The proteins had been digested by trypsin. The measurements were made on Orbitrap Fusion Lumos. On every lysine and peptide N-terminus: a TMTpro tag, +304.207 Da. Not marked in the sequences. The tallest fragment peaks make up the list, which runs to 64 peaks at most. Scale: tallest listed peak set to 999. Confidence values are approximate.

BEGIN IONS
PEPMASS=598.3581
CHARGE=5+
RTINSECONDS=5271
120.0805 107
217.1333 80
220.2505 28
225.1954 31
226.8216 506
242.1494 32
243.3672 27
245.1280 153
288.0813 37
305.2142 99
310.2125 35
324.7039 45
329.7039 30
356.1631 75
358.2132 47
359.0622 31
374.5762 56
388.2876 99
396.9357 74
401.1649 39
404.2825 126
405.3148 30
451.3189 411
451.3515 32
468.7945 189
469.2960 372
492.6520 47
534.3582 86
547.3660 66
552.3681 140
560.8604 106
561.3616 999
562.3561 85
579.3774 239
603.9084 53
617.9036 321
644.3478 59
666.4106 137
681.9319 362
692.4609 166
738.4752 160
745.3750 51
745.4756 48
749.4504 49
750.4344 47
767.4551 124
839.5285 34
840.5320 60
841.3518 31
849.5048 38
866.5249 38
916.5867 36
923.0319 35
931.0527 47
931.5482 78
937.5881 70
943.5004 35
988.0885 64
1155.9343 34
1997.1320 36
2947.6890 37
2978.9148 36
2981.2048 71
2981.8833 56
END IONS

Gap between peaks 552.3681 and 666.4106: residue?
Subtraction gives 114.0425, which matches the residue mass of asparagine (N) (114.0429).

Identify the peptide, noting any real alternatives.
VLGDKIQLVGDDLFVTNTK, 99%

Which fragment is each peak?
ion	m/z
y1+	451.3189
y2+	552.3681
y3+	666.4106
y4+	767.4551
y5+	866.5249
b1+	404.2825
b5++	561.3616
b6++	617.9036
b7++	681.9319
b8++	738.4752
b12++	931.5482
b13++	988.0885
y2-H2O+	534.3582
y3-H2O++	324.7039
y4-H2O+	749.4504
y4-NH3+	750.4344
y5-NH3+	849.5048
b12-NH3++	923.0319
IQ internal	242.1494
GDD internal	288.0813
GDDL internal	401.1649
F immonium	120.0805
intact tag	305.2142

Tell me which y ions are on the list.
y1, y2, y3, y4 and y5.

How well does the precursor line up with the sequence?
The theoretical value, m/z 598.3578, yields a relative error of +0.6 ppm.

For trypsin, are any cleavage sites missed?
Total missed: 1 (after K5).